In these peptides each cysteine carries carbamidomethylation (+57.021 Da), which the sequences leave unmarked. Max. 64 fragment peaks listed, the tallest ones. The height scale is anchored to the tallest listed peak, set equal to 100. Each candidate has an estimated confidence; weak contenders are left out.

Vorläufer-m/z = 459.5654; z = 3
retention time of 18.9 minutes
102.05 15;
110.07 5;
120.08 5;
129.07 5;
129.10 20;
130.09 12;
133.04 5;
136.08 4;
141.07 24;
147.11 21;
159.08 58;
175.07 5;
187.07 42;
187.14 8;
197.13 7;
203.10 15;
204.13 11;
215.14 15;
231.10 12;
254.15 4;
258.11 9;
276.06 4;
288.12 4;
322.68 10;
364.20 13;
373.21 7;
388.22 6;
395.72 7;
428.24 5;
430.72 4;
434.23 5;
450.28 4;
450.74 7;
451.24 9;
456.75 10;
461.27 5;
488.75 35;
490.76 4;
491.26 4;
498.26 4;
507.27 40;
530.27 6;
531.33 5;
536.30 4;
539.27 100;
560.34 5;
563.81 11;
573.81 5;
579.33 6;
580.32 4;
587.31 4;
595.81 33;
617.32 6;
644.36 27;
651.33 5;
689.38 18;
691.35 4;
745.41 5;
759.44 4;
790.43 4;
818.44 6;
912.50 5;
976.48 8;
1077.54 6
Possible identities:
1. GELTGEVRM[Oxidation]PSGK - 0.50
2. GEITGEVRM[Oxidation]PSGK - 0.50
The I/L forms fit the peaks equally well.
Measured neutral mass: 1375.674 Da
Interpreted peaks, assuming the first: 102.05 Imm-E | 129.10 y1-H2O | 130.09 y1-NH3 | 147.11 y1 | 159.08 a2 | 187.07 b2 | 187.14 int LT-CO | 197.13 int LT-H2O | 204.13 y2 | 215.14 int LT | 288.12 int TGE | 388.22 y4 | 395.72 y7(2+) | 451.24 y8-H2O(2+) | 456.75 y9-CH4SO(2+) | 488.75 y9(2+) | 507.27 y10-CH4SO(2+) | 530.27 y10-H2O(2+) | 539.27 y10(2+) | 563.81 y11-CH4SO(2+) | 595.81 y11(2+) | 651.33 y12-H2O(2+) | 691.35 y6 | 790.43 y7 | 912.50 y9-CH4SO | 976.48 y9 | 1077.54 y10

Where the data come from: The biological material was derived from Homo sapiens. Digestion was done with trypsin. Precursors were fragmented using HCD.